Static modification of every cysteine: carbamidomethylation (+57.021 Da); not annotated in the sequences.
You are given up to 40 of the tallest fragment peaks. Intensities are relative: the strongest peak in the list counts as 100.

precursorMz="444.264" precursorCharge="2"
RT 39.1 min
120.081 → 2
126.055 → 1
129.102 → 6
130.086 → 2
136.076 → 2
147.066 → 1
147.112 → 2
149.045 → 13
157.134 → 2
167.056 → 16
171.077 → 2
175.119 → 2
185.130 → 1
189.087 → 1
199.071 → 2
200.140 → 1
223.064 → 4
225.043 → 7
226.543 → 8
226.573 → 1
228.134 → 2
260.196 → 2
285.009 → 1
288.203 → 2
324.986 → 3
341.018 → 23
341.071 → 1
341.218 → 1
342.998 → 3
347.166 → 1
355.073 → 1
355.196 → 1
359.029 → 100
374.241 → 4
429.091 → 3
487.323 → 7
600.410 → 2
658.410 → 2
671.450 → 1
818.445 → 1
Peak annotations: {"y1-H2O": 129.102, "y1-NH3": 130.086, "y1": 147.112, "a2": 189.087, "b2-H2O": 199.071, "y2": 260.196, "y3": 374.241, "y4": 487.323, "y5": 600.410, "y6": 671.450}
Peptide matches:
  ESAIINLK 90%
Modified residues: none; Calculated mass: 886.5124 Da; Explained intensity: 12%; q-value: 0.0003; Measured neutral mass: 886.513 Da

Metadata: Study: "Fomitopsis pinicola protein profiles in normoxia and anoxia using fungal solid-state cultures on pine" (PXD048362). The sample was taken from Fomitopsis pinicola. Proteins were subjected to digestion with trypsin. Instrument used: Orbitrap Exploris 480.